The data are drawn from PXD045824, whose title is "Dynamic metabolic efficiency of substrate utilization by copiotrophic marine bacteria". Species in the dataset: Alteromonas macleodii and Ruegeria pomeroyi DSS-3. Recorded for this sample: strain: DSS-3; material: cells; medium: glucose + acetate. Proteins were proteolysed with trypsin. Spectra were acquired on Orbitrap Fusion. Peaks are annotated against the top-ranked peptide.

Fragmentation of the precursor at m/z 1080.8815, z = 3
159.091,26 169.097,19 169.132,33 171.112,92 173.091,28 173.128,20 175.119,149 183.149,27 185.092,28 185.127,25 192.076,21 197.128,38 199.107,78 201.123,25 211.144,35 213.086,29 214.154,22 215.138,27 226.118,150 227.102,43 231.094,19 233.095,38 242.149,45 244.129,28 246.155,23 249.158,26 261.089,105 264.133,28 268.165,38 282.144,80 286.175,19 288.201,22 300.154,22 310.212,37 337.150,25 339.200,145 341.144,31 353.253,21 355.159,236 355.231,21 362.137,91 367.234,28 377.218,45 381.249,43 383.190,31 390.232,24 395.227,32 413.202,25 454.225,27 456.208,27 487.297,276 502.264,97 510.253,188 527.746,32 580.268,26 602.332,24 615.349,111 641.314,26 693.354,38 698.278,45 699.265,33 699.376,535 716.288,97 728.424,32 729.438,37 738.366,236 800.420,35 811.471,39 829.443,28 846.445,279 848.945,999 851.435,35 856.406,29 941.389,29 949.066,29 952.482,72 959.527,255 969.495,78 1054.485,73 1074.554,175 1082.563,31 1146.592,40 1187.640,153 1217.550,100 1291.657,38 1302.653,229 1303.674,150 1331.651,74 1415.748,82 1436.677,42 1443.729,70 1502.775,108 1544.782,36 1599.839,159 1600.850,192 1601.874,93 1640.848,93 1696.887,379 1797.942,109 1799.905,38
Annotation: 175.119 [y1 +R], 246.155 [y2 +A], 487.297 [y4 +QL], 699.376 [y6 +PD], 846.445 [y7 +F], 959.527 [y8 +L], 1074.554 [y9 +D], 1187.640 [y10 +L], 1302.653 [y11 +D], 1415.748 [y12 +I], 1502.775 [y13 +S], 1599.839 [y14 +P], 800.420 [y14^2], 1696.887 [y15 +P], 848.945 [y15^2], 1797.942 [y16 +T], 261.089 [b2 +ME], 362.137 [b3 +T], 716.288 [b6 +PEQ], 1054.485 [b9 +PQL], 1217.550 [b10 +Y], 1443.729 [b12 +LI], 698.278 [b6-H2O], 699.265 [b6-NH3], 233.095 [a2], 171.112 [TP-CO internal], 173.128 [SI-CO internal], 185.092 [PS internal], 185.127 [LA internal], 197.128 [IT-H2O internal], 199.107 [TP internal], 201.123 [SI internal], 213.086 [PD internal], 214.154 [QL-CO internal], 215.138 [IT internal], 226.118 [QP internal], 227.102 [PE internal], 242.149 [QL internal], 264.133 [PPS-H2O internal], 282.144 [PPS internal], 337.150 [PEQ-H2O internal], 339.200 [PQL internal], 341.144 [PDQ internal], 355.159 [PEQ internal], 383.190 [TPPS internal], 395.227 [PPSI internal], 413.202 [PSID internal], 454.225 [PDQL internal], 456.208 [TPEQ internal], 502.264 [PQLY internal], 510.253 [PPSID internal], 580.268 [PEQPQ internal], 615.349 [PQLYL internal], 641.314 [PSIDLD internal], 693.354 [PEQPQL internal], 1600.850 [y14 M+1]
Sequence: METPEQPQLYLITPPSIDLDLFPDQLAR
Confidence: 0.90
Elemental formula: C147H230N34O46S
Theoretical neutral mass: 3239.6424 Da
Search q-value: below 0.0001
Protein: Thiamine-phosphate pyrophosphorylase, putative (SPO2056, Q5LRR9)
Position in protein: 1-28
Taxon: Ruegeria pomeroyi
Order not shown by the fragments: M1-E2, P4-Q6, P7-L9, P23-D24, Q25-L26